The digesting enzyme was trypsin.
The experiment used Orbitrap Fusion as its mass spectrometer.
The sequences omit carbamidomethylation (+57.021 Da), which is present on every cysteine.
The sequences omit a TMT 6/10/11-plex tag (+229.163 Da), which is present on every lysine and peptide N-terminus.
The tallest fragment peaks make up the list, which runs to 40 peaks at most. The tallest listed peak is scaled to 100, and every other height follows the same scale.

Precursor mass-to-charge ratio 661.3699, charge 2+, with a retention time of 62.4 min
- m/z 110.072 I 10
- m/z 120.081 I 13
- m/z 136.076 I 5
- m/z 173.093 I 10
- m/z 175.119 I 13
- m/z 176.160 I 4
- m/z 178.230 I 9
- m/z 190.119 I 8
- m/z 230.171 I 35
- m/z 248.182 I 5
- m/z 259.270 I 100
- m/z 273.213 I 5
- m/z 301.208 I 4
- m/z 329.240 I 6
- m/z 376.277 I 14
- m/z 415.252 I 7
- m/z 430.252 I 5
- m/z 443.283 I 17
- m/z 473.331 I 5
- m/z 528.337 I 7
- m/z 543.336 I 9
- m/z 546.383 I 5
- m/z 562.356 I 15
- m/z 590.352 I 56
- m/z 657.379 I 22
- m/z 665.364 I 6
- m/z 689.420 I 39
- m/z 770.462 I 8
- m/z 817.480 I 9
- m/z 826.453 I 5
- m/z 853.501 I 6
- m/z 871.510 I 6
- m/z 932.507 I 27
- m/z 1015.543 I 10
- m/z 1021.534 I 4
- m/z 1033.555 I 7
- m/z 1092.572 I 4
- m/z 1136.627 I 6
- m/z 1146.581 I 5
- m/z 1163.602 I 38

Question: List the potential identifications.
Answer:
#1 ANIELTFER | 99%

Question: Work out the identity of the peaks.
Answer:
cleaved tag 230.17
b4 657.38
y1 175.12
F immonium 120.08
b5 770.46
b2 415.25
b3 528.34
b6-H2O 853.50
y5 665.36
b6 871.51
a1 273.21
b1 301.21
y8 1021.53

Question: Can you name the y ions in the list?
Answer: y1, y5 and y8.

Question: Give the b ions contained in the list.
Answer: b1, b2, b3, b4, b5 and b6.

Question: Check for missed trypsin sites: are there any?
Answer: There are none.

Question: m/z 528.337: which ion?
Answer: Ion: b3. m/z: 528.337. Corresponds to the first 3 residues (ANI), charge 1+.